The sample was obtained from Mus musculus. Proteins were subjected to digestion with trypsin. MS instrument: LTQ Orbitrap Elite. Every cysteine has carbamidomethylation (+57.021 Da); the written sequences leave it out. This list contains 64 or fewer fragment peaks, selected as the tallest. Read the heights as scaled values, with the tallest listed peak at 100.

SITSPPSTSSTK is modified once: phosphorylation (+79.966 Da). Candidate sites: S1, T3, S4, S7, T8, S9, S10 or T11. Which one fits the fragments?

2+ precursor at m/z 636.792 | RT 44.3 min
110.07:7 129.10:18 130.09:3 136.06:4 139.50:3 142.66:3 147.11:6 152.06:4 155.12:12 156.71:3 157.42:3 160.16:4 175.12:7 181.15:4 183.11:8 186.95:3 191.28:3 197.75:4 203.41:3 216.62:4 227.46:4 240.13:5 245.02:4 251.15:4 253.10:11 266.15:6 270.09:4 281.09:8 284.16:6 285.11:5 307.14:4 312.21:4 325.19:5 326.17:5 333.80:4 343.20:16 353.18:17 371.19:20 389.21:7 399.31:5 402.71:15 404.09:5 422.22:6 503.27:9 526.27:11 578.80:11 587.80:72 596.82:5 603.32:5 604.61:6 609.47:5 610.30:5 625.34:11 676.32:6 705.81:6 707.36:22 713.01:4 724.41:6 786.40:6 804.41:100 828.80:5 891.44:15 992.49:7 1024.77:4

S1 is the site: S[+79.9663]ITSPPSTSSTK. S1 fits b(2) at 281.09 and y(10) at 992.49; the alternative, T3, fails to. The assignment to S1 agrees with b(2) at 281.09, y(9) at 891.44 and y(10) at 992.49, while the assignment to S4 does not. With the modification on S1 there is a fit to y(7) at 707.36, y(8) at 804.41 and y(9) at 891.44; with it on S7 there is not.

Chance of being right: 99%
Peak labels:
129.10  y(1)-18
130.09  y(1)-17
147.11  y(1)
183.11  b(2)-98
253.10  a(2)
281.09  b(2)
284.16  b(3)-98
371.19  b(4)-98
402.71  y(8)^2+
422.22  y(4)
587.80  p-98^2+
610.30  y(6)
707.36  y(7)
786.40  y(8)-18
804.41  y(8)
891.44  y(9)
992.49  y(10)